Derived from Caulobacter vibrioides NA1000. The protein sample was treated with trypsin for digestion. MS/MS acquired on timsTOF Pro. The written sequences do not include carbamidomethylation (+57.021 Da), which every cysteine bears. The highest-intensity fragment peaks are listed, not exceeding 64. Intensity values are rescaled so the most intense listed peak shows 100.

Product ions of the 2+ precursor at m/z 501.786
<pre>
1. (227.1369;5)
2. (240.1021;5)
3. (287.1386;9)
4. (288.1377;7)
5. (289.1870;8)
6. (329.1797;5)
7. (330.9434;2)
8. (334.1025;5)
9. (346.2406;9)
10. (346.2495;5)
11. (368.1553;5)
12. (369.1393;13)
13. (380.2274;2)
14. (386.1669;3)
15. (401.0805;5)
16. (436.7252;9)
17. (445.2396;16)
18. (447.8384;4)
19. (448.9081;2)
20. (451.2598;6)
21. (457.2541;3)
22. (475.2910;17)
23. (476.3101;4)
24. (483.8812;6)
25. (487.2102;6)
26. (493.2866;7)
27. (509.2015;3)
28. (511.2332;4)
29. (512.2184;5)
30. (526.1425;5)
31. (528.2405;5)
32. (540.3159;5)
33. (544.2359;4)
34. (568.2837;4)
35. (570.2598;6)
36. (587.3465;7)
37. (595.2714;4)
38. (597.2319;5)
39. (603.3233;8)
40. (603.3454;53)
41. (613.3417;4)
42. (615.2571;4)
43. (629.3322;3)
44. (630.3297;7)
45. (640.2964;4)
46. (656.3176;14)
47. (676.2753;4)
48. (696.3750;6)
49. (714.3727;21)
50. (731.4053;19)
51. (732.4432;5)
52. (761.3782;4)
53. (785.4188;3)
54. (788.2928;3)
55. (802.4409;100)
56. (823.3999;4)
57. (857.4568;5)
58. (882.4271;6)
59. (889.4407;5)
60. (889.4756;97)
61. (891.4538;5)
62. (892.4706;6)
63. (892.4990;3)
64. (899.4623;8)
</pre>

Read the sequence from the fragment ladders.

The 2+ precursor ion, m/z 501.786, has neutral mass 1001.557 Da.

Reading the y ions from the C-terminus, with water plus a proton (19.018) as the start:
y ion 346.2406: +327.2228 = residues left unassigned
y ion 475.2910: +129.0504 = E
y ion 603.3454: +128.0544 = Q
y ion 731.4053: +128.0599 = Q
y ion 802.4409: +71.0356 = A
y ion 889.4756: +87.0347 = S
Gap between the last y ion and the whole peptide (MH+): 113.09 = L/I

Together the steps give LSAQQE[gap 327.2228], with each open stretch written as its mass. Each L may be isoleucine.

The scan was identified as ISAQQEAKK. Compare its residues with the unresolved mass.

327.2228 Da is AKK, whose residues add up to 327.227.
Calculated mass 1001.551 Da; observed 1001.557 Da.

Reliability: 99%
Annotation:
| m/z | ion |
|---|---|
| 802.4409 | y7 |
| 889.4756 | y8 |
| 603.3454 | y5 |
| 714.3727 | y6-NH3 |
| 731.4053 | y6 |
| 475.2910 | y4 |
| 445.2396 | y8²⁺ |
| 436.7252 | y8-NH3²⁺ |
| 346.2406 | y3 |
| 368.1553 | internal QQE-H2O |
| 329.1797 | internal EAK |
| 640.2964 | b6-NH3 |
| 386.1669 | internal QQE |
| 785.4188 | y7-NH3 |